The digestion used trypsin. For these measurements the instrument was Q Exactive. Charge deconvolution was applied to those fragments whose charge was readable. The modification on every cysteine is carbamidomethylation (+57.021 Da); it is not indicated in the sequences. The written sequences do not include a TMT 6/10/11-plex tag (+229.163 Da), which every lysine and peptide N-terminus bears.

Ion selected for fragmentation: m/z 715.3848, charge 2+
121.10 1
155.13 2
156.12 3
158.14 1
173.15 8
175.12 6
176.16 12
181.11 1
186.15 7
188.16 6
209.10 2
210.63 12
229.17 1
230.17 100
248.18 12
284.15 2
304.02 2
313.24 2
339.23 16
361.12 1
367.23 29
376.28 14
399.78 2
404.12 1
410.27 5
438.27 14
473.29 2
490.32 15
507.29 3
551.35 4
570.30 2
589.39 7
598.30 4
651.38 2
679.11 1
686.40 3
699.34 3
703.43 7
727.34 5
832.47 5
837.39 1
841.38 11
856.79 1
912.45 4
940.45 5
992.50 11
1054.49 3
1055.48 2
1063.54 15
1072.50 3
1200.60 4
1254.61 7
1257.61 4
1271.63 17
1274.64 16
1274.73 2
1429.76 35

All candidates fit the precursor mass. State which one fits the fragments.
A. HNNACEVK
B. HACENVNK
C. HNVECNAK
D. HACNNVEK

Choice B (HACENVNK). Matching the b and y ions to the spectrum gives 4 for A, 14 for B, 4 for C and 8 for D.

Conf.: firm
Fragment assignments:
- 230.17: whole tag
- 339.23: a1
- 361.12: internal ACE
- 367.23: b1
- 376.28: y1
- 404.12: internal CEN
- 410.27: a2
- 438.27: b2
- 473.29: y2-NH3
- 490.32: y2
- 570.30: a3
- 589.39: y3
- 598.30: b3
- 686.40: y4-NH3
- 699.34: a4
- 703.43: y4
- 727.34: b4
- 832.47: y5
- 841.38: b5
- 912.45: a6
- 940.45: b6
- 992.50: y6
- 1054.49: b7
- 1063.54: y7
- 1429.76: prec